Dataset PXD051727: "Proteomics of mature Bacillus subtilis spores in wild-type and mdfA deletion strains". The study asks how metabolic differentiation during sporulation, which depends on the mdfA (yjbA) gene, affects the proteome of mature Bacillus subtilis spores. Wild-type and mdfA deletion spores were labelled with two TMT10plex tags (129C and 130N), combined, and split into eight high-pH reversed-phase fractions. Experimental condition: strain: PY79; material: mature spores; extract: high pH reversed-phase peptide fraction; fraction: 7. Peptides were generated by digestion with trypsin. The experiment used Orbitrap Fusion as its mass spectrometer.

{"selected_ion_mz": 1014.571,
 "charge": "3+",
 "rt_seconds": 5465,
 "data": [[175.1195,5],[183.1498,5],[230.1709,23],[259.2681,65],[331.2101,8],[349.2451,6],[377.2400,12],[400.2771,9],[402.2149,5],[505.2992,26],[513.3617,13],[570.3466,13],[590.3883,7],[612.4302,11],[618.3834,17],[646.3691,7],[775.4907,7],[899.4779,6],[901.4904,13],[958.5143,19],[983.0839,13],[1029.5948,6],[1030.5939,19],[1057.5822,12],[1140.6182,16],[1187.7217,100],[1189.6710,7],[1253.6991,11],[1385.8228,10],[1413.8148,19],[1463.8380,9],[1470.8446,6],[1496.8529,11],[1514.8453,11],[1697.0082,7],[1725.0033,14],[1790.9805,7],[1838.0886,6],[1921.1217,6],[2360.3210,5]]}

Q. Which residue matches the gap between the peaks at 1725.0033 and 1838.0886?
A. A gap of 113.0853 fits leucine or isoleucine (L/I), residue mass 113.0841.

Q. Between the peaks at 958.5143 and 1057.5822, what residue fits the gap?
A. Gap of 99.0679 observed, consistent with residue mass 99.0684 for valine (V).

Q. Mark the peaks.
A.
| m/z | ion |
|---|---|
| 175.12 | y1 |
| 646.37 | y6 |
| 901.49 | y9 |
| 958.51 | y10 |
| 1057.58 | y11 |
| 377.24 | b1 |
| 505.30 | b2 |
| 618.38 | b3 |
| 1187.72 | b6 |
| 1413.81 | b8 |
| 1725.00 | b11 |
| 1838.09 | b12 |
| 402.21 | y3-17 |
| 1140.62 | y12-64 |
| 1253.70 | y13-64 |
| 1463.84 | y15-64 |
| 1790.98 | y18-64 |
| 2360.32 | y21-64 |
| 1496.85 | b9-18 |
| 1921.12 | b13-64 |
| 1189.67 | b18-18^2+ |
| 349.25 | a1 |
| 590.39 | a3 |
| 1385.82 | a8 |
| 1697.01 | a11 |
| 570.35 | PK(+229.16)D internal |
| 230.17 | intact tag |

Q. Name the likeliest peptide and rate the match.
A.
- (+229.16)-FQLPK(+229.16)DPETPIIM(+15.99)VGPGTGVAPFR (secure, 99%)

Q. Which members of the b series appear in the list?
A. b1, b2, b3, b6, b8, b11 and b12.

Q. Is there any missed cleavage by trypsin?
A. 1, C-terminal to K5.